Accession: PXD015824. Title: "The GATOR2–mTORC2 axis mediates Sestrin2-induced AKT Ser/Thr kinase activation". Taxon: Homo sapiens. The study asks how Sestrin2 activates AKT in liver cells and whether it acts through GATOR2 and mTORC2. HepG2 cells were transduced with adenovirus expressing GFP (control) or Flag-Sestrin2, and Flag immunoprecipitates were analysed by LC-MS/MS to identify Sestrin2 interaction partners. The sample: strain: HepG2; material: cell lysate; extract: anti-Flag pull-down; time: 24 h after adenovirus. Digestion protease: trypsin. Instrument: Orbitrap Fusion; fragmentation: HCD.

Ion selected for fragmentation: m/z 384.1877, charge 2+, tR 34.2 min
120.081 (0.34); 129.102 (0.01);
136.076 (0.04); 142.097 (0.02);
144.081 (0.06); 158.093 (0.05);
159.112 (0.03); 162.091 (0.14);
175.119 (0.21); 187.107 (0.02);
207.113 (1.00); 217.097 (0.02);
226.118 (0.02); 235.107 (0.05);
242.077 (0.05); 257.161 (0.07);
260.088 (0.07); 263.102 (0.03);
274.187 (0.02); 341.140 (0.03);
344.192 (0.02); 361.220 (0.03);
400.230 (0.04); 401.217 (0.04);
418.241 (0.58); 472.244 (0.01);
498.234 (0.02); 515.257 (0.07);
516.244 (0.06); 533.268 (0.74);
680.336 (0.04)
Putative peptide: SFDGSVR (99%)
Modifications: none
Elemental formula: C32H50N10O12
Precursor mass error: -0.2 ppm
Intensity explained: 91%
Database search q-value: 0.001
Protein's organism: Homo sapiens
Assigned peaks:
- a(2), 207.113
- y(5), 533.268
- y(4), 418.241
- immonium F, 120.081
- y(1), 175.119
- DGS internal, 260.088
- y(5)-H2O, 515.257
- y(2)-NH3, 257.161
- y(5)-NH3, 516.244
- DGS-H2O internal, 242.077
- y(1)-NH3, 158.093
- b(2), 235.107
- y(4)-NH3, 401.217
- y(6), 680.336
- y(4)-H2O, 400.230
- SV-CO internal, 159.112
- FD internal, 263.102
- y(3), 361.220
- y(3)-NH3, 344.192
- y(2), 274.187
- b(2)-H2O, 217.097
- SV internal, 187.107